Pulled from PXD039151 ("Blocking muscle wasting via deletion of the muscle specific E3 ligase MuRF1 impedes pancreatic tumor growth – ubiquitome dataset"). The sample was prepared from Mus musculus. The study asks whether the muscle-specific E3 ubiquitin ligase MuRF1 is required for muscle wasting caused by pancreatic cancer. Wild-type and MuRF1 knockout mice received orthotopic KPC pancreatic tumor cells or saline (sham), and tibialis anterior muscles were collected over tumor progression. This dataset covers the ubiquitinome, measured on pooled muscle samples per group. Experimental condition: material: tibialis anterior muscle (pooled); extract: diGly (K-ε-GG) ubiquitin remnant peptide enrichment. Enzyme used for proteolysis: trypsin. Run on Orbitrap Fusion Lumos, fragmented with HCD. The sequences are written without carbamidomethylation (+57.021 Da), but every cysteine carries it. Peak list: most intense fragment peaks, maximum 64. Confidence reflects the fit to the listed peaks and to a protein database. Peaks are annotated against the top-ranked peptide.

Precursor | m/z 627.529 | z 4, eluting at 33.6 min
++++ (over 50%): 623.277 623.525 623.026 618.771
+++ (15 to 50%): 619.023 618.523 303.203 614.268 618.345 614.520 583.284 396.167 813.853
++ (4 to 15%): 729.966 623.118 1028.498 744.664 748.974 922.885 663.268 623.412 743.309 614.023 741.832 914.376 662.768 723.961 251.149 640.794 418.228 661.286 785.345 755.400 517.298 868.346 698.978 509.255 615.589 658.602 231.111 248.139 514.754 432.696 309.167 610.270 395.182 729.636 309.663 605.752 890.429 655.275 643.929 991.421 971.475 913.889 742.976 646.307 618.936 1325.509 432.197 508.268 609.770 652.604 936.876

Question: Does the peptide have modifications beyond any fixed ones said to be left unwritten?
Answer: Yes (dioxidation on W6).

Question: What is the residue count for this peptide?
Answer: It has 22 residues.

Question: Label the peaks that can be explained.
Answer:
- 623.277: precursor-NH3++++
- 623.525: precursor-NH3++++ M+1
- 623.026: precursor-H2O++++
- 303.203: y3
- 614.268: b10++
- 618.345: y6
- 583.284: y11++
- 396.167: b3-NH3
- 813.853: y16++
- 1028.498: y10
- 744.664: y20+++
- 922.885: y17++
- 663.268: b11-NH3++
- 741.832: y14++
- 914.376: y17-NH3++
- 662.768: b11-H2O++
- 251.149: internal HL
- 640.794: y12++
- 418.228: y4
- 661.286: y18+++
- 785.345: y15++
- 755.400: y7
- 517.298: y5
- 868.346: b15-NH3++
- 698.978: y19+++
- 509.255: b4-NH3
- 615.589: y17+++
- 248.139: a2
- 514.754: y10++
- 432.696: b6-NH3++
- 395.182: b3-H2O
- 605.752: b10-NH3++
- 991.421: y18++
- 971.475: y9
- 913.889: y17-H2O++
- 646.307: b5-NH3
- 1325.509: b11-NH3
- 432.197: b6-H2O++
- 508.268: b4-H2O
- 936.876: b16-NH3++

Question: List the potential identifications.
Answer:
* QFHLHW(+31.99)GSSDDHGSEHTVDGVK	0.90

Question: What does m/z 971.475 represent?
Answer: You are looking at y9 at m/z 971.475, which corresponds to the last 9 residues (SEHTVDGVK), charge 1+.

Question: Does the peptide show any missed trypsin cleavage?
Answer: Missed cleavages: none.

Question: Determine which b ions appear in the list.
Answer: b10.